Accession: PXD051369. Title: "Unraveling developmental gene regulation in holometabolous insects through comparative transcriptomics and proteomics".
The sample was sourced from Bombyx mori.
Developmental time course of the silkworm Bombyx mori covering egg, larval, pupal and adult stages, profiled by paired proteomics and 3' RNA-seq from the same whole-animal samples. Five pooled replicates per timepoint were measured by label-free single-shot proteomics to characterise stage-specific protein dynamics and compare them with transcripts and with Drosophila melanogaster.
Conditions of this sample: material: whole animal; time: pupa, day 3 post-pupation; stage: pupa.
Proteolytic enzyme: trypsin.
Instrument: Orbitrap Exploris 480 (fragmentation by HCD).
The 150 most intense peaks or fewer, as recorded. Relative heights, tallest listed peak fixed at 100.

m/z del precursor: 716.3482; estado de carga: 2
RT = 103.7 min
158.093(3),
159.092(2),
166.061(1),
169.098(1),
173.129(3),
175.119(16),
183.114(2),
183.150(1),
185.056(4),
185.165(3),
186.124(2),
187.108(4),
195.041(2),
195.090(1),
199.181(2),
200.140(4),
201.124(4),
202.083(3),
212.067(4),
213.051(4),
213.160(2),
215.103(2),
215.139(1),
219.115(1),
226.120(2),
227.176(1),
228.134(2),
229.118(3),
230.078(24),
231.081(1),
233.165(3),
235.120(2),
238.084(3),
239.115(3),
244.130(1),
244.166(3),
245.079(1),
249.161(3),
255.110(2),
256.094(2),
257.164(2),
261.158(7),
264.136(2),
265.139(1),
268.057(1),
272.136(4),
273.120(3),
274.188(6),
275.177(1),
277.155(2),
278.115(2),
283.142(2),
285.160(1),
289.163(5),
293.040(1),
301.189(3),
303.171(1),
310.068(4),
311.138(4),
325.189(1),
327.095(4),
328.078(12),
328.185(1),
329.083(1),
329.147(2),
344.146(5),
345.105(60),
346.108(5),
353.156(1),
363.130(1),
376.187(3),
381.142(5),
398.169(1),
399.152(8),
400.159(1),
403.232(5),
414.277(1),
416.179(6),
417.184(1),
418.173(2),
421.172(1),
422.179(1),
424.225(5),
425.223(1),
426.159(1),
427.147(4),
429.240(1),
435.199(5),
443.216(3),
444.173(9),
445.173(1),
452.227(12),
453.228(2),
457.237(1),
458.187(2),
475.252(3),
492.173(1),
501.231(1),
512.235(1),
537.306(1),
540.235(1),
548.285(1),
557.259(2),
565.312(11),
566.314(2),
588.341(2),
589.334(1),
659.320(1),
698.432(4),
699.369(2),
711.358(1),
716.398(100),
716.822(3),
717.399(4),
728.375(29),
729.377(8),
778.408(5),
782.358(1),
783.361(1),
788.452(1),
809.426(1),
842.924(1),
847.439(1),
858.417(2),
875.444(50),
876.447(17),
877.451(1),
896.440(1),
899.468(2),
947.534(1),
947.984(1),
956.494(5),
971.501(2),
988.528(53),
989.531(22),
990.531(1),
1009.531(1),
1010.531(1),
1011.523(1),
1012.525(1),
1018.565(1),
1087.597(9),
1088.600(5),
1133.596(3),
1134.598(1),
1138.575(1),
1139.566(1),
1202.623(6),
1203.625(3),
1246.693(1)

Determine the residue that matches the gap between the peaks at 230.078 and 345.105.
They sit 115.027 apart, and that matches aspartate (D) (residue mass 115.027).

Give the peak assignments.
175.119 → y1
289.163 → y2
452.227 → y3
565.312 → y4
728.375 → y5
875.444 → y6
988.528 → y7
1087.597 → y8
1202.623 → y9
230.078 → b2
345.105 → b3
444.173 → b4
557.259 → b5
158.093 → y1-NH3
272.136 → y2-NH3
435.199 → y3-NH3
548.285 → y4-NH3
858.417 → y6-NH3
971.501 → y7-NH3
212.067 → b2-H2O
213.051 → b2-NH3
327.095 → b3-H2O
328.078 → b3-NH3
426.159 → b4-H2O
427.147 → b4-NH3
540.235 → b5-NH3
202.083 → a2
416.179 → a4
185.165 → internal VL-CO
187.108 → internal DV-CO
213.160 → internal VL
215.103 → internal DV
233.165 → internal LF-CO
249.161 → internal YI-CO
261.158 → internal LF
277.155 → internal YI
278.115 → internal YN
311.138 → internal FY
328.185 → internal DVL
329.147 → internal NDV
424.225 → internal LFY
537.306 → internal LFYI
231.081 → b2 iso1
329.083 → b3-NH3 iso1
346.108 → b3 iso1
417.184 → a4 iso1
445.173 → b4 iso1
453.228 → y3 iso1
566.314 → y4 iso1
729.377 → y5 iso1
876.447 → y6 iso1
877.451 → y6 iso2
989.531 → y7 iso1
990.531 → y7 iso2
1088.600 → y8 iso1
1203.625 → y9 iso1

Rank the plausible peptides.
DNDVLFYIYNR (very high, 99%)

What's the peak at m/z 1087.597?
m/z 1087.597, ion y8, the last 8 residues (VLFYIYNR), charge 1+.